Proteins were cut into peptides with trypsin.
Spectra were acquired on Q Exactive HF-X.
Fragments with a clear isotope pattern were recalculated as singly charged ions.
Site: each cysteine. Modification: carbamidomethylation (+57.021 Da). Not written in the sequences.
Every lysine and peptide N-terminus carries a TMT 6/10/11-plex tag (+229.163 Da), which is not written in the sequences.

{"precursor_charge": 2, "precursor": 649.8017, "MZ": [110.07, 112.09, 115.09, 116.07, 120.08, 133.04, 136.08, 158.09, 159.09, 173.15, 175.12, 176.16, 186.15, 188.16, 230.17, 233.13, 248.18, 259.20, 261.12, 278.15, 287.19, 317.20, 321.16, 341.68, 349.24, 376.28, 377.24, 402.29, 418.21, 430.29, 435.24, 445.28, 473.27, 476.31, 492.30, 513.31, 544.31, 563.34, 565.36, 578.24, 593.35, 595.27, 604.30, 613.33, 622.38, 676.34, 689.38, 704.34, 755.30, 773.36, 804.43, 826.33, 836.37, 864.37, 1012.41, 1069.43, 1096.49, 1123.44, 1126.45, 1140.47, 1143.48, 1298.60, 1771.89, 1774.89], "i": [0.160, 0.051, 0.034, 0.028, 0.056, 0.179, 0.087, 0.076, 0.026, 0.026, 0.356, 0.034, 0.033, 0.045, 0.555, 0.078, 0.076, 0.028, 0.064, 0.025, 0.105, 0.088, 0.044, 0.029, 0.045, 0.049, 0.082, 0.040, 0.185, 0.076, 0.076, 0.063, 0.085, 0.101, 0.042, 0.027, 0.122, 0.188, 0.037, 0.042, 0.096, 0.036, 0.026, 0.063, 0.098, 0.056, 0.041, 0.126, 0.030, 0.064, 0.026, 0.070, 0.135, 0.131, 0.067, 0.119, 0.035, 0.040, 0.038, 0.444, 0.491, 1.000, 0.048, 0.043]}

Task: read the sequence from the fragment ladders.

The 2+ precursor at m/z 649.8017 corresponds to a neutral mass of 1297.589 Da.

y series, reading in from the C-terminus, initial value water plus a proton (19.018):
y1 175.12: +156.10 = R
y3 435.24: +260.12 = possibly L/I + M(+15.99), or P + Y
y4 595.27: +160.03 = C(+57.02)
y5 755.30: +160.03 = C(+57.02)
y6 826.33: +71.03 = A
y7 1012.41: +186.08 = W
From the last y ion to the intact peptide (MH+): 286.19 = G with the terminal +229.16

We read the b series from the N-terminus, starting from a proton (1.007):
b1 287.19: +286.18 = G with the terminal +229.16
b2 473.27: +186.08 = W
b3 544.31: +71.04 = A
b4 704.34: +160.03 = C(+57.02)
b5 864.37: +160.03 = C(+57.02)
How far from the last b ion to MH+ minus water? 416.22 = residues not identified by this step

Combined: GWACC{260.12}R. These steps give only the mass of each gap.

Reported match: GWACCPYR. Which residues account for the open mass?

The gap of 260.12 is PY, calculated 260.116.
Total: 1297.590 Da calculated, 1297.589 Da from the precursor.

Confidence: 99%
Peak labels:
m/z 112.09: immonium R-NH3
m/z 133.04: immonium C(cam)
m/z 136.08: immonium Y
m/z 158.09: y1-NH3
m/z 159.09: immonium W
m/z 175.12: y1
m/z 230.17: tag ion
m/z 259.20: a1
m/z 287.19: b1
m/z 321.16: y2-NH3
m/z 418.21: y3-NH3
m/z 435.24: y3
m/z 445.28: a2
m/z 473.27: b2
m/z 544.31: b3
m/z 578.24: y4-NH3
m/z 595.27: y4
m/z 676.34: a4
m/z 704.34: b4
m/z 755.30: y5
m/z 826.33: y6
m/z 836.37: a5
m/z 864.37: b5
m/z 1012.41: y7
m/z 1298.60: p